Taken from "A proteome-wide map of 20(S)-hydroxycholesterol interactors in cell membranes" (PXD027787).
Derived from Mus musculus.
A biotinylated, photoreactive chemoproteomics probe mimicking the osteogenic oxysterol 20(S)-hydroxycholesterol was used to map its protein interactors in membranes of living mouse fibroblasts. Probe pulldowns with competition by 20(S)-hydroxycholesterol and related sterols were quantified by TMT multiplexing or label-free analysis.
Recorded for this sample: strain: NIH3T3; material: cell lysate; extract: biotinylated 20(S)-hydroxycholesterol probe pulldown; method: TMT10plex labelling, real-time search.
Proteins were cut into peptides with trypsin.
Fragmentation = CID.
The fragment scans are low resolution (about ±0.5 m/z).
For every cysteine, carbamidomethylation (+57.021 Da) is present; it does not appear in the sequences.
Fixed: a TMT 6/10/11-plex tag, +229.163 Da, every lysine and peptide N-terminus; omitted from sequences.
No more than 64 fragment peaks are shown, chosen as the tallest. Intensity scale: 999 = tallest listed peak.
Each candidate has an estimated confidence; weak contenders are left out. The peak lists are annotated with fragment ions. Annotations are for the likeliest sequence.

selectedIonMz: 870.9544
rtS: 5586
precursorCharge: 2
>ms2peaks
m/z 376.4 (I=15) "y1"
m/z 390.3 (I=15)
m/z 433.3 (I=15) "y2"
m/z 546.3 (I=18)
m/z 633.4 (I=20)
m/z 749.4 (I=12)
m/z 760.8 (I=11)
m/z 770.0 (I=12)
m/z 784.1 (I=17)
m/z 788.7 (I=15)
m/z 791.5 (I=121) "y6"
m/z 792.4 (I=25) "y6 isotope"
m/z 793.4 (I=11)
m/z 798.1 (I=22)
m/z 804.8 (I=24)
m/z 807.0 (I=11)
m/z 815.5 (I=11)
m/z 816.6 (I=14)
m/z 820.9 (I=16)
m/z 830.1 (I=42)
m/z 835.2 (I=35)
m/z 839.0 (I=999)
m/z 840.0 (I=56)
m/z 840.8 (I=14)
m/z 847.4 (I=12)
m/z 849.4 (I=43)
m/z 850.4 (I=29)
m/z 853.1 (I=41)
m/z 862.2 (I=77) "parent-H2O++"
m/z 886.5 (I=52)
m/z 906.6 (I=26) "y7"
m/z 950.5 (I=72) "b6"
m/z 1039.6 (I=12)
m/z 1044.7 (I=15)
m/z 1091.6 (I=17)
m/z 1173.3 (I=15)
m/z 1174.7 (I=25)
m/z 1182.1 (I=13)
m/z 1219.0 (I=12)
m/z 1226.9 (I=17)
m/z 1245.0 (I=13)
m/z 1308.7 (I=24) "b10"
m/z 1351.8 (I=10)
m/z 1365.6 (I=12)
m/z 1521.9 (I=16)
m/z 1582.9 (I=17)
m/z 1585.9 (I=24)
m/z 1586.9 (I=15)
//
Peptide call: CIM[+15.9949]GQDGTSLGK [almost certain, 99%]
PTMs: oxidation on M3
Chemical formula: C66[13C]8H127N17[15N]2O24S2
Mass error: -0.5 ppm
Neutral mass: 1739.894 Da